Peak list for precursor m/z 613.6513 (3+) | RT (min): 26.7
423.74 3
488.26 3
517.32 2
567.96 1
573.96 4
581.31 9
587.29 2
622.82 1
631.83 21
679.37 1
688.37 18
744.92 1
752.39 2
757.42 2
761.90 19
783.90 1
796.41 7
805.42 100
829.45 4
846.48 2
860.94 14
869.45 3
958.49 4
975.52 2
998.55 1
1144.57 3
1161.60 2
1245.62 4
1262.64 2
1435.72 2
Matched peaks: 423.74 is y7^2, 488.26 is y8^2, 517.32 is y4, 581.31 is y9^2, 622.82 is y10-H2O^2, 631.83 is y10^2, 679.37 is y11-H2O^2, 688.37 is y11^2, 761.90 is y12^2, 796.41 is y13-H2O^2, 805.42 is y13^2, 829.45 is y7-NH3, 846.48 is y7, 860.94 is y14-NH3^2, 869.45 is y14^2, 958.49 is y8-NH3, 975.52 is y8, 1144.57 is y9-NH3, 1161.60 is y9, 1245.62 is y10-NH3, 1262.64 is y10
Candidate: TQSFLTWESLESVRR (confidence 99%)
Mods: none
Formula: C81H127N23O26
Matched intensity: 93%
Cleavages seen: 9 of 14

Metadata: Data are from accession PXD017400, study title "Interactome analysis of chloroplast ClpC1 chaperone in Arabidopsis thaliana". Sample source (organism): Arabidopsis thaliana. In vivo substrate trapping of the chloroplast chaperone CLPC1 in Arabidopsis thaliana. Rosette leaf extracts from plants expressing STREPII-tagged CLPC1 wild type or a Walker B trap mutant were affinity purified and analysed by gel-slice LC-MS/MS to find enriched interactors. Conditions of this sample: material: rosette leaf, StrepTactin affinity eluate. Digestion was done with trypsin. Instrument of acquisition: Q Exactive.